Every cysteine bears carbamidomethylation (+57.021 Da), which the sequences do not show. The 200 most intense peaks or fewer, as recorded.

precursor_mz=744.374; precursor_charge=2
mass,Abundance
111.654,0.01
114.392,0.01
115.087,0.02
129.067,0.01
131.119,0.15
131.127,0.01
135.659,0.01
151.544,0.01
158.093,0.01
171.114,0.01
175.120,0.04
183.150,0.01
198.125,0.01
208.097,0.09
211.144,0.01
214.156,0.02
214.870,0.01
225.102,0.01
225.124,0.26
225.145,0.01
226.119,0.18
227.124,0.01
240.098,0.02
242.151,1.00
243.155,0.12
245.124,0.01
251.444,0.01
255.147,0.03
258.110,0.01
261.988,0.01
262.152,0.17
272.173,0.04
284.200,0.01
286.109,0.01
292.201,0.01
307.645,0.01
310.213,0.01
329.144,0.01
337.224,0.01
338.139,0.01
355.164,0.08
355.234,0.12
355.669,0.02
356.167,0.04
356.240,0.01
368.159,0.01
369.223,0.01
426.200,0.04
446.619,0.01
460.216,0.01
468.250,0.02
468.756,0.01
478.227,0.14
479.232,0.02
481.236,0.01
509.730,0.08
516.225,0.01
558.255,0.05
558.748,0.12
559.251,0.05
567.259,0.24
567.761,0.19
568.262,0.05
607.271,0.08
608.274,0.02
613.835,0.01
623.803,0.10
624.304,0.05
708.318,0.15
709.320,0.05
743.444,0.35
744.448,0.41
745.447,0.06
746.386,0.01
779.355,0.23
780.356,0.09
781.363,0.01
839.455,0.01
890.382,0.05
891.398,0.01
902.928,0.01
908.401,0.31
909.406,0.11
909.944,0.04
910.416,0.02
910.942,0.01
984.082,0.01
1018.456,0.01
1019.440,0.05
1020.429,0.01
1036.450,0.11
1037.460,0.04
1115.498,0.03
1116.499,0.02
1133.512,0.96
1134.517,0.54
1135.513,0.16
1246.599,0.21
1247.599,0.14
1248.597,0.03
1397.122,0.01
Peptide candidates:
1. LQLPQEATESESR - very high
Molecular formula: C61H102N18O25
Theoretical neutral mass: 1486.7264 Da
Intensity explained: 81%
Bond coverage: 10 of 12
Species: Homo sapiens
Assigned peaks: 175.12 y1; 262.15 y2; 478.23 y4; 607.27 y5; 708.32 y6; 779.36 y7; 908.40 y8; 1036.45 y9; 1133.51 y10; 567.26 y10(2+); 1246.60 y11; 623.80 y11(2+); 242.15 b2; 355.23 b3; 158.09 y1-17; 245.12 y2-17; 460.22 y4-18; 890.38 y8-18; 1018.46 y9-18; 1019.44 y9-17; 509.73 y9-18(2+); 1115.50 y10-18; 558.26 y10-18(2+); 558.75 y10-17(2+); 225.12 b2-17; 337.22 b3-18; 214.16 a2; 183.15 internal LP-28; 198.13 internal PQ-28; 211.14 internal LP; 226.12 internal PQ; 240.10 internal QE-18; 258.11 internal QE; 329.14 internal QEA; 355.16 internal PQE; 426.20 internal PQEA; 468.25 internal LPQE; 227.12 internal PQ 13C; 243.16 b2 13C; 356.17 internal PQE 13C; 356.24 b3 13C; 479.23 y4 13C; 559.25 y10-17(2+) 13C; 567.76 y10(2+) 13C; 568.26 y10(2+) 13C2; 608.27 y5 13C; 624.30 y11(2+) 13C; 709.32 y6 13C; 780.36 y7 13C; 781.36 y7 13C2; 909.41 y8 13C; 910.42 y8 13C2; 1037.46 y9 13C; 1116.50 y10-18 13C; 1134.52 y10 13C; 1135.51 y10 13C2; 1247.60 y11 13C; 1248.60 y11 13C2

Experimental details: The sample comes from Homo sapiens. Frag. method: HCD.